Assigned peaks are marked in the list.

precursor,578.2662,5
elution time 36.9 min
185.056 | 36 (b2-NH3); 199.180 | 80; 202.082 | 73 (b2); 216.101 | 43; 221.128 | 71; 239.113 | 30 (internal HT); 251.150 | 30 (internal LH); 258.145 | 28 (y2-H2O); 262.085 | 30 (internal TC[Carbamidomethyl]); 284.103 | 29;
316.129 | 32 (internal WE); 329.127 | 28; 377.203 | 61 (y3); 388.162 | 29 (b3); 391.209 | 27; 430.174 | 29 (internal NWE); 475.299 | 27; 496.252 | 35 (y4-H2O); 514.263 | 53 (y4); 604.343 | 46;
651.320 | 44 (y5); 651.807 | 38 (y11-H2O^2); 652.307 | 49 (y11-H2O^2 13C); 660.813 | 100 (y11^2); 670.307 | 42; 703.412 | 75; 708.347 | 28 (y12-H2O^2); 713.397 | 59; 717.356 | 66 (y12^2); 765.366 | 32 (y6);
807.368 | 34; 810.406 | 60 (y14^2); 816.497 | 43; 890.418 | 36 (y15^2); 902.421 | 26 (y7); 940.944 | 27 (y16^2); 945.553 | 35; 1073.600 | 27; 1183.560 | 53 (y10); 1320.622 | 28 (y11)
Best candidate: SNWEAGNTFTC[Carbamidomethyl]SVLHE[Dehydrated]GLHNHHTEK
Certainty: 85%
Molecular formula: C124H179N39O40S
Monoisotopic mass: 2886.2892 Da
Error: +1.9 ppm
Observed mass: 2886.295 Da

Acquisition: The protein sample was treated with trypsin for digestion. Measured on Q Exactive (HCD).